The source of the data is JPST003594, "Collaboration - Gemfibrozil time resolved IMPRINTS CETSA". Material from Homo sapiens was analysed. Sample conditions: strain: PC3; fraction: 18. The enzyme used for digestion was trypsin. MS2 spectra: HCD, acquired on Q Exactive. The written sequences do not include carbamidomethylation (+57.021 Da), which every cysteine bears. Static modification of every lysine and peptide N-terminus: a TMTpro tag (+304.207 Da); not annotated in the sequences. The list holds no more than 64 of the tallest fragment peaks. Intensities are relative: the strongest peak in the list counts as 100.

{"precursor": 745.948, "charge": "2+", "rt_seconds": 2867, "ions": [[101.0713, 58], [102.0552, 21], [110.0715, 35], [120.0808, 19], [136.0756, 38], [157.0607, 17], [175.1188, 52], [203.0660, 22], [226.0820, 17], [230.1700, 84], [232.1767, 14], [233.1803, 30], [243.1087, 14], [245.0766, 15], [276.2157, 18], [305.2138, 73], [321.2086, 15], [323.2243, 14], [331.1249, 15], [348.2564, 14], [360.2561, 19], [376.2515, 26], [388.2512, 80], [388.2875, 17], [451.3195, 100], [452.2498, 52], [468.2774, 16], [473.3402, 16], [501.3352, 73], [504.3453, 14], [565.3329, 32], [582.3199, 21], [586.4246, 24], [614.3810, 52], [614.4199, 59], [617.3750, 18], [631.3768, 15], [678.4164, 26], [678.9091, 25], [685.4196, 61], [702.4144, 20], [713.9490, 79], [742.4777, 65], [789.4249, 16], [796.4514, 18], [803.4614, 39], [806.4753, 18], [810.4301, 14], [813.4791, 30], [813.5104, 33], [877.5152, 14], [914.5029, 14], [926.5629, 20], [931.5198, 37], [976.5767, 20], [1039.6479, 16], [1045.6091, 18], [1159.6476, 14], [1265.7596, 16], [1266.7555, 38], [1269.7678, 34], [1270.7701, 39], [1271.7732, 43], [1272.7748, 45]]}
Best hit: M[Oxidation]LIQAYK [0.99]
Intensity explained: 46% | Backbone bonds with an ion: 6 of 6 | Protein: Glutathione S-transferase LANCL1 (LANCL1, O43813) | Protein's organism: Homo sapiens | Measured neutral mass: 1489.881 Da | Peptide ends: one end was not made by the enzyme | Stretches of unproven order: none
Assignments: 451.3195 y_1 | 713.9490 parent-CH4SO^2 | 501.3352 b_2-CH4SO | 305.2138 tag ion | 742.4777 b_4-CH4SO | 685.4196 y_3 | 614.4199 b_3-CH4SO | 101.0713 imm Q | 452.2498 b_1 | 614.3810 y_2 | 136.0756 imm Y | 813.5104 b_5-CH4SO | 565.3329 b_2 | 813.4791 y_4 | 678.4164 b_3 | 926.5629 y_5 | 976.5767 b_6-CH4SO | 806.4753 b_4 | 796.4514 y_4-NH3 | 1039.6479 y_6 | 877.5152 b_5